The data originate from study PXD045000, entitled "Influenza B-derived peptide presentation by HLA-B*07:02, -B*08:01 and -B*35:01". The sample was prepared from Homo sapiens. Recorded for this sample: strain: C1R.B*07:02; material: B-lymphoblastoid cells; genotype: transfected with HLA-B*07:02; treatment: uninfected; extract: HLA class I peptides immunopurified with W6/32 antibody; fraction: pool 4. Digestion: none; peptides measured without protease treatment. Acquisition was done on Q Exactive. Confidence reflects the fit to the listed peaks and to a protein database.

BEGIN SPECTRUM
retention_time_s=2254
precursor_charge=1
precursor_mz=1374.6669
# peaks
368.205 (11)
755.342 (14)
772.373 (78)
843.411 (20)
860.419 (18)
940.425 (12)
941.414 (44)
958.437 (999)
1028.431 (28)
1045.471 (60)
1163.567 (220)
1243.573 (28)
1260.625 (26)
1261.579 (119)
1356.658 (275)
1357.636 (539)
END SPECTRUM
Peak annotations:
- y10, 1163.567
- y11, 1260.625
- b3, 368.205
- b6, 772.373
- b7, 843.411
- b8, 958.437
- b9, 1045.471
- b11, 1243.573
- b6-NH3, 755.342
- b8-H2O, 940.425
- b8-NH3, 941.414
- precursor-H2O, 1356.658
- precursor-NH3, 1357.636
Top candidate: NPRFQEADSPTL
Posterior probability: 99%
PTMs: none
Monoisotopic mass: 1373.6575 Da
Matched intensity: 93%
Bonds covered: 8 of 11
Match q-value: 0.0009